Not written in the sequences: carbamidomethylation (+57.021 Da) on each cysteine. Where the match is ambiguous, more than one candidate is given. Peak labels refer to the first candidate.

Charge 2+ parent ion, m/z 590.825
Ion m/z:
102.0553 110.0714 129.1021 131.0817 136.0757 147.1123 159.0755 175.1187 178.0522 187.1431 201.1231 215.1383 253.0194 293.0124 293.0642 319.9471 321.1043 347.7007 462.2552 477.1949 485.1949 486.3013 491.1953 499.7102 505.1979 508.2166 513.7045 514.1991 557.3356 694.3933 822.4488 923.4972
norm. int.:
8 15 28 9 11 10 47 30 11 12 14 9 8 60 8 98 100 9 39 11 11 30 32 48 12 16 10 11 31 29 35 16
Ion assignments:
y1 +R 175.1187
y4 +PLT 486.3013
y5 +A 557.3356
y6 +H 694.3933
y6 2+ 347.7007
y8 +GA 822.4488
y9 +T 923.4972
y9 2+ 462.2552
b2 +SA 159.0755
a2 131.0817
immonium H 110.0714
Proposed sequence: SAVTGAHAPLTR (very high, 99%)
Modifications: none | Elemental formula: C50H85N17O16 | Calculated monoisotopic mass: 1179.6360 Da | Explained intensity: 35% | Cleavages seen: 7 of 11 | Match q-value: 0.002 | Order not shown by the fragments: S1-A2, G5-A6, P9-T11

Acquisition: Experimental condition: organism: Mycobacterium smegmatis; material: cell lysate immunoprecipitate; treatment: anti-FLAG pull-down; time: 12 h growth. The peptides come from proteins digested with trypsin. Spectra from orbitrap, fragmentation method HCD.